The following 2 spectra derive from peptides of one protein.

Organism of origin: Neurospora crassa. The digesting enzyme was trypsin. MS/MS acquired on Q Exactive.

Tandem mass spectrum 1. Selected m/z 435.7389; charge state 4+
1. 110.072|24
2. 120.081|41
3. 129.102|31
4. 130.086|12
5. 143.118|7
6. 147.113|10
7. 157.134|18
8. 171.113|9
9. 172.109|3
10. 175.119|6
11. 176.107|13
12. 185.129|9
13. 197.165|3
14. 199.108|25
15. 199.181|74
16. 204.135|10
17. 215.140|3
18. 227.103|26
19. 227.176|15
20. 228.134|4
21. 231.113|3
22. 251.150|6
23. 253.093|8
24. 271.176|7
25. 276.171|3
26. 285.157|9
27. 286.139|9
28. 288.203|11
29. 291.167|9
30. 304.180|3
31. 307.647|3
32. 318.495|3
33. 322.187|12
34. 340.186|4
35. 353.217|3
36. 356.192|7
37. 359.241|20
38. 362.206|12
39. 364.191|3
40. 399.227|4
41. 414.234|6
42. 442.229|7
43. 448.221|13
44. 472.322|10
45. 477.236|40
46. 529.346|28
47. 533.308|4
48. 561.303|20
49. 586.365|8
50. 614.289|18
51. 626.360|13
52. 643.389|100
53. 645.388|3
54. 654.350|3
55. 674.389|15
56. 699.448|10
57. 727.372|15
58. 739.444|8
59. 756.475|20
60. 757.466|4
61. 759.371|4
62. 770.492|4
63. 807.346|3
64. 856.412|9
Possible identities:
1. FKGDIIIPELHDASGK (confidence 99%)
Labelled peaks: 147.113 = y_1, 204.135 = y_2, 291.167 = y_3, 362.206 = y_4, 477.236 = y_5, 614.289 = y_6, 307.647 = y_6^2, 727.372 = y_7, 364.191 = y_7^2, 856.412 = y_8, 286.139 = y_8^3, 318.495 = y_9^3, 356.192 = y_10^3, 276.171 = b_2, 448.221 = b_4, 561.303 = b_5, 674.389 = b_6, 129.102 = y_1-18, 130.086 = y_1-17, 533.308 = a_5, 340.186 = internal-IPE, 399.227 = internal-GDII, 414.234 = internal-KGDI, 110.072 = immonium H, 120.081 = immonium F

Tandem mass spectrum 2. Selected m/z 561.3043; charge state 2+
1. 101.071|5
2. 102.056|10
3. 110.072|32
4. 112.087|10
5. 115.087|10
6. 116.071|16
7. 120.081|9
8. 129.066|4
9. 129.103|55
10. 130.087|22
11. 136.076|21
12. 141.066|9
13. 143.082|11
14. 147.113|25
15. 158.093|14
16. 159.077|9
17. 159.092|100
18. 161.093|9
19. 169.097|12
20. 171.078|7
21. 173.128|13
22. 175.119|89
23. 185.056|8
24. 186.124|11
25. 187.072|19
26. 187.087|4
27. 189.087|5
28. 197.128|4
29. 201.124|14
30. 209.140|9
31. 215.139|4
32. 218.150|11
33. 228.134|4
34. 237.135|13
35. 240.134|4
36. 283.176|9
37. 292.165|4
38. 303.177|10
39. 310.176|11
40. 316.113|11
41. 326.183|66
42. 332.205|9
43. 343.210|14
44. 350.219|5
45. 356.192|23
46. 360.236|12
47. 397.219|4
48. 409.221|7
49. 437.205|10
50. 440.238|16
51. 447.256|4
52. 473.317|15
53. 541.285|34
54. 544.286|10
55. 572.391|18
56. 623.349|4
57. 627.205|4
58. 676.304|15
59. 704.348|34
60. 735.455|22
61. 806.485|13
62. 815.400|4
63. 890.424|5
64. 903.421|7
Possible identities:
1. ADEAYVIGKR (confidence 99%)
Labelled peaks: 175.119 = y_1, 360.236 = y_3, 473.317 = y_4, 572.391 = y_5, 735.455 = y_6, 806.485 = y_7, 187.072 = b_2, 316.113 = b_3, 158.093 = y_1-17, 343.210 = y_3-17, 159.077 = a_2, 102.056 = immonium E, 112.087 = immonium R-17, 136.076 = immonium Y

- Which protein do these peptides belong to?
  Pyruvate carboxylase (suc, Q7SHV6).

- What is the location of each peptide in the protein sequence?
  ADEAYVIGKR (81-90), FKGDIIIPELHDASGK (526-541).

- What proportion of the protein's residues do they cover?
  Sequence coverage: 26/1192 residues, 2%.